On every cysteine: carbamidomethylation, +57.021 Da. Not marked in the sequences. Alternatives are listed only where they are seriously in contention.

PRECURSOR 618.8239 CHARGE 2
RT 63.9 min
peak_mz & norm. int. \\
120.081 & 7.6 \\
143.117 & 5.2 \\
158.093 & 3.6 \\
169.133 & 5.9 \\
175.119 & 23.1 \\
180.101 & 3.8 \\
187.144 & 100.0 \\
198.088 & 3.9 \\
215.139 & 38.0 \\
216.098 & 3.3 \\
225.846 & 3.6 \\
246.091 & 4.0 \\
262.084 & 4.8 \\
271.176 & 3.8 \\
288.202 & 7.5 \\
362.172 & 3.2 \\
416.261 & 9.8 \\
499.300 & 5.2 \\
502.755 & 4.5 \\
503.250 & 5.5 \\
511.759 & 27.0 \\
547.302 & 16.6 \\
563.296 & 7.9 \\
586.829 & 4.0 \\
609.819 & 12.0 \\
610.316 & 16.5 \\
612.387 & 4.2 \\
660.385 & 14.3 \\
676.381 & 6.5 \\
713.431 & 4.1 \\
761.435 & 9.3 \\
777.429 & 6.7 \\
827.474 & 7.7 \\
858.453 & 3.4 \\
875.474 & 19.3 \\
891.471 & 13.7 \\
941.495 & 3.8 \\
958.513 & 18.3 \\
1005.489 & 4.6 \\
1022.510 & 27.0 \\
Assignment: TLM[Oxidation]NTIMQLR
How sure: almost certain, 99%
Monoisotopic mass: 1235.6366 Da
Precursor mass error: -2.7 ppm
Matched intensity: 81%
Bonds covered: 8 of 9
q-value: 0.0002
Measured neutral mass: 1235.633 Da
Residues the ladder does not order: T1-L2
Peaks accounted for: 158.093 = y1-NH3; 175.119 = y1; 187.144 = a2; 198.088 = NT-H2O internal; 215.139 = b2; 216.098 = NT internal; 262.084 = M[Oxidation]N internal; 271.176 = y2-NH3; 288.202 = y2; 362.172 = b3; 416.261 = y3; 502.755 = y8-H2O 2+; 503.250 = y8-NH3 2+; 511.759 = y8 2+; 547.302 = y4; 586.829 = parent-CH4SO 2+; 609.819 = parent-H2O 2+; 610.316 = parent-NH3 2+; 660.385 = y5; 761.435 = y6; 858.453 = y7-NH3; 875.474 = y7; 958.513 = y8-CH4SO; 1005.489 = y8-NH3; 1022.510 = y8

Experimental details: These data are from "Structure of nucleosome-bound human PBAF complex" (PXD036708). Species: Homo sapiens. The sample: strain: Expi293F; material: purified recombinant PBAF complex bound to acetylated nucleosome; treatment: DSS cross-linking with ADP-BeF3. Cleavage enzyme: trypsin. Instrument used: Q Exactive. Fragmentation used: HCD.